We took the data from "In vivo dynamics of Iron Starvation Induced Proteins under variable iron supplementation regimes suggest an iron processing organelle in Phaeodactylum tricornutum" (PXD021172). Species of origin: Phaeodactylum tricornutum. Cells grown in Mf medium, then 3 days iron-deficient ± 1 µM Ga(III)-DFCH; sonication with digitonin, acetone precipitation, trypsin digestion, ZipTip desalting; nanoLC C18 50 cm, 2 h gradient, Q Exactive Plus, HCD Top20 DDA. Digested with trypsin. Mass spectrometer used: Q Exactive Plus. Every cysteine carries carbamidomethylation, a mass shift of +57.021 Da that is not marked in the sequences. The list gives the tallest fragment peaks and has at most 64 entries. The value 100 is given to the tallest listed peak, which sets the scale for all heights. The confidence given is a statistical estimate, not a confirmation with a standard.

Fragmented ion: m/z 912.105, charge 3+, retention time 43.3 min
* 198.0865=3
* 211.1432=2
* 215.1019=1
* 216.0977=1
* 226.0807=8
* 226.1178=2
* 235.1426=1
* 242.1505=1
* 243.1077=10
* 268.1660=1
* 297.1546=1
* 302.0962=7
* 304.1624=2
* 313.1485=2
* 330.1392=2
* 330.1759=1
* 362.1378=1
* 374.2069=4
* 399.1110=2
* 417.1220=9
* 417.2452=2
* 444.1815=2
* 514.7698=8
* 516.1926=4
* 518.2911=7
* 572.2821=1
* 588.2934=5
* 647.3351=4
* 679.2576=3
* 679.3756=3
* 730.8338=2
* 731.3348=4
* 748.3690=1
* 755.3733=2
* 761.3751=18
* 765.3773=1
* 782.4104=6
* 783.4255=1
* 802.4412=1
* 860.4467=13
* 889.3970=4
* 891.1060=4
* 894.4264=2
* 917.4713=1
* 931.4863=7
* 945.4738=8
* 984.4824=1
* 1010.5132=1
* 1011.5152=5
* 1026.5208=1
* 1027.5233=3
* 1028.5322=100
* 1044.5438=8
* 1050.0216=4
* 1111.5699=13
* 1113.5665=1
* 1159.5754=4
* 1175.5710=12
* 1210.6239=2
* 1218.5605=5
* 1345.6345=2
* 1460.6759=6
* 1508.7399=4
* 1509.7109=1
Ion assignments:
mz,ion
304.1624,y(2)
417.2452,y(3)
518.2911,y(4)
647.3351,y(5)
761.3751,y(6)
860.4467,y(7)
931.4863,y(8)
1028.5322,y(9)
514.7698,y(9)++
1175.5710,y(10)
588.2934,y(10)++
243.1077,b(2)
330.1392,b(3)
444.1815,b(4)
572.2821,b(5)
782.4104,b(7)
945.4738,b(8)
1044.5438,b(9)
1159.5754,b(10)
1345.6345,b(12)
1460.6759,b(13)
730.8338,b(13)++
1010.5132,y(9)-H2O
1011.5152,y(9)-NH3
1111.5699,y(10)-CH4SO
226.0807,b(2)-NH3
765.3773,b(7)-NH3
1026.5208,b(9)-H2O
1027.5233,b(9)-NH3
198.0865,internal-QS-H2O
211.1432,internal-PI
215.1019,internal-VD
216.0977,internal-QS
268.1660,internal-PAV
302.0962,internal-DGE
330.1759,internal-SNK
362.1378,internal-DVM(ox)
374.2069,internal-PIY
417.1220,internal-DGED
Peptide: NQSNKPIYVDGEDVM(ox)PAVNETLER
ID confidence: very strong
Mods: oxidation on M15 | Calculated monoisotopic mass: 2733.2916 Da | Intensity explained: 83% | Cleavages seen: 19 of 23